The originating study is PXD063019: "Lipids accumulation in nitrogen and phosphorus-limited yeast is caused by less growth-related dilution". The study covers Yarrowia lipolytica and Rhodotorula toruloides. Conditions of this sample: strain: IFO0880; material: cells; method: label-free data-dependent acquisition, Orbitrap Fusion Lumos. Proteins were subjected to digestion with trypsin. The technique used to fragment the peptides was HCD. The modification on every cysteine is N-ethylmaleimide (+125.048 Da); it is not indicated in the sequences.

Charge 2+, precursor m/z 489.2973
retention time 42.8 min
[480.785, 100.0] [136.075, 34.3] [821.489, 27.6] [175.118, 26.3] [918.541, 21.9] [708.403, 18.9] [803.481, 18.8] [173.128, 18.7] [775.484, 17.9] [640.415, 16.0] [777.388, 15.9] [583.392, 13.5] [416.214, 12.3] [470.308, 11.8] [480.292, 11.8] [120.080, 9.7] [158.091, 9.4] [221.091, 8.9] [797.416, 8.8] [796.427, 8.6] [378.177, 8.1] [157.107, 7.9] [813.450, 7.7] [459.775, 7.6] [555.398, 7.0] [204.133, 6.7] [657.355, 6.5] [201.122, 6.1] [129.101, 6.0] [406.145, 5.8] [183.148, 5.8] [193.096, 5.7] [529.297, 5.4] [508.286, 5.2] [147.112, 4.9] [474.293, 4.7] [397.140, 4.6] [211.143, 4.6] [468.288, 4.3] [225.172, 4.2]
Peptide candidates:
  RLSIIGYR (almost certain, 99%)
Calculated monoisotopic mass: 976.5818 Da | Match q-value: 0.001 | Observed mass: 976.580 Da | Order not fixed by the main ion series: S3-I4
Interpreted peaks:
ion	m/z
y(1) +R	175.118
y(4) +IGY	508.286
y(6) +SI	708.403
y(7) +L	821.489
b(4)	470.308
b(5) +I	583.392
b(6) +G	640.415
b(7) +Y	803.481
y(1)-H2O	157.107
y(1)-NH3	158.091
y(3)-NH3	378.177
a(5)	555.398
a(7)	775.484
p-H2O++	480.292
p-NH3++	480.785
int(LS-CO)	173.128
int(GY-CO)	193.096
int(LS)	201.122
int(GY)	221.091
Imm-Y	136.075